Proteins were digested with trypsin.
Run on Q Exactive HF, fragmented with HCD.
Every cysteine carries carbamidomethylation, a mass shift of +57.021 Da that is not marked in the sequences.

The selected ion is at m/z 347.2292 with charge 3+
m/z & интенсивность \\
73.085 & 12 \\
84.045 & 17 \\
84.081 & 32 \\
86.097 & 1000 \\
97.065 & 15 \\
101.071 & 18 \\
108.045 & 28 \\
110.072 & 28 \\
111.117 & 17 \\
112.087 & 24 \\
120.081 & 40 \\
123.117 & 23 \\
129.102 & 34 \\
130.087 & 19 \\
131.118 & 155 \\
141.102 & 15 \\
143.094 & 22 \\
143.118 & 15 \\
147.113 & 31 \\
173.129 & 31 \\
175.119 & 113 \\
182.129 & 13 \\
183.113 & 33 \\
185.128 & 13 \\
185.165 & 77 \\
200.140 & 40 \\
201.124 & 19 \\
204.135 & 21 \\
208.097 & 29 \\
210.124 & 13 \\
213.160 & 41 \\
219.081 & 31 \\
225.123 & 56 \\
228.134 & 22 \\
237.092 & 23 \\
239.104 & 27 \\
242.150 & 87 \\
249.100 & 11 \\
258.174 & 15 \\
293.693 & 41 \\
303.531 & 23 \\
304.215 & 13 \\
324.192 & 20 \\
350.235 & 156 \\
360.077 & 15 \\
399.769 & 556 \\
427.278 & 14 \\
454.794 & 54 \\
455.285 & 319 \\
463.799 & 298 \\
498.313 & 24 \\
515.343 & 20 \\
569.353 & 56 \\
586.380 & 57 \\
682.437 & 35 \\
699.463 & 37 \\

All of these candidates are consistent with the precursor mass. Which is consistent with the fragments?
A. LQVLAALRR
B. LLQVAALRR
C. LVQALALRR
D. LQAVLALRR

Choose A, LQVLAALRR. A count of matched b and y ions gives 10 for A, 6 for B, 7 for C and 6 for D.

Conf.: 99%
Annotation:
imm Q-NH3 84.045
imm L/I 86.097
imm Q 101.071
imm R-NH3 112.087
y1 175.119
int LA 185.128
int VL-CO 185.165
int QV-CO 200.140
int VL 213.160
b2-NH3 225.123
int QV 228.134
b2 242.150
y4++ 258.174
y5++ 293.693
b3-NH3 324.192
y6++ 350.235
y7++ 399.769
y3-NH3 427.278
y8-NH3++ 455.285
y8++ 463.799
y4-NH3 498.313
y4 515.343
y5-NH3 569.353
y5 586.380
y6-NH3 682.437
y6 699.463